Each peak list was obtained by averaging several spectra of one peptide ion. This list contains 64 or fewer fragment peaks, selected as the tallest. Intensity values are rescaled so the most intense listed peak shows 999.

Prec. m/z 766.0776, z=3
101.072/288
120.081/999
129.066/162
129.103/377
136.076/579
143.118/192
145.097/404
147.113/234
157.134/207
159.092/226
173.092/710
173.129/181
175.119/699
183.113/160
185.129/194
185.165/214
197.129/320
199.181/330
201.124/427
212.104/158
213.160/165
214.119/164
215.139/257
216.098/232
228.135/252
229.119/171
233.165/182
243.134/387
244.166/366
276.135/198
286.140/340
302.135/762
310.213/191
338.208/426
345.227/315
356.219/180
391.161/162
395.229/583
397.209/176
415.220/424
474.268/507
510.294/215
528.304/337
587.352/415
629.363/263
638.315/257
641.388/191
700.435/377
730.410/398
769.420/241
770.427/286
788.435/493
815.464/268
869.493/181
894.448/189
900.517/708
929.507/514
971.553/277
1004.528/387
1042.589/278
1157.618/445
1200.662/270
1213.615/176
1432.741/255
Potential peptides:
- Q(pyro)IIGADGLIFQDLNDLIEAVR (confidence 99%)
Chemical formula: C103H166N26O33; Calculated mass: 2295.2111 Da; Backbone bonds with an ion: 13 of 20
Ion assignments: 120.081 [imm(F)], 175.119 [y1], 395.229 [b4], 929.507 [y8], 474.268 [y4], 1157.618 [y10], 338.208 [b3], 587.352 [y5], 700.435 [y6], 286.140 [DGL internal], 197.129 [a2], 345.227 [y3], 101.072 [imm(Q)], 1042.589 [y9], 815.464 [y7], 638.315 [b7], 1432.741 [y12], 310.213 [a3], 356.219 [LIE internal], 391.161 [FQD internal]

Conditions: The sample material stems from Escherichia coli. These are HCD spectra.